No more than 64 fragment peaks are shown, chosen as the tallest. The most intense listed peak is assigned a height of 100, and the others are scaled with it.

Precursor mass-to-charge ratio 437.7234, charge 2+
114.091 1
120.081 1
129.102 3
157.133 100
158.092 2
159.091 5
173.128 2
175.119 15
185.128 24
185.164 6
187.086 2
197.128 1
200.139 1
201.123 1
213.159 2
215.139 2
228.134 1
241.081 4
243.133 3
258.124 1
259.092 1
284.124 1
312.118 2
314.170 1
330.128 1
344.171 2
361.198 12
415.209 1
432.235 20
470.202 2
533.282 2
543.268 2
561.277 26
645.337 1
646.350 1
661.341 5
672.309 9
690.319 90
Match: AIQ(deam)EAWR (confidence 0.99)
Modifications: deamidation on Q3
Elemental formula: C39H59N11O12
Theoretical neutral mass: 873.4345 Da
Mass error: -2.5 ppm
Explained intensity: 91%
Backbone bonds with an ion: 5 of 6
Protein: IQ domain-containing protein N (IQCN, Q9H0B3)
Species: Homo sapiens
Measured neutral mass: 873.432 Da
Ions assigned: y1 = 175.12; y2 = 361.20; y3 = 432.24; y4 = 561.28; y5 = 690.32; b2 = 185.13; b3 = 314.17; y1-17 = 158.09; y2-17 = 344.17; y3-17 = 415.21; y4-18 = 543.27; y5-18 = 672.31; a2 = 157.13; IQ(deam)-28 internal = 215.14; Q(deam)E-18 internal = 241.08; IQ(deam) internal = 243.13; AW internal = 258.12; Q(deam)E internal = 259.09; Q(deam)EA-18 internal = 312.12; Q(deam)EA internal = 330.13; Imm-W = 159.09

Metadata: The sample was obtained from Homo sapiens. Proteins were digested with trypsin. The fragments were produced by HCD.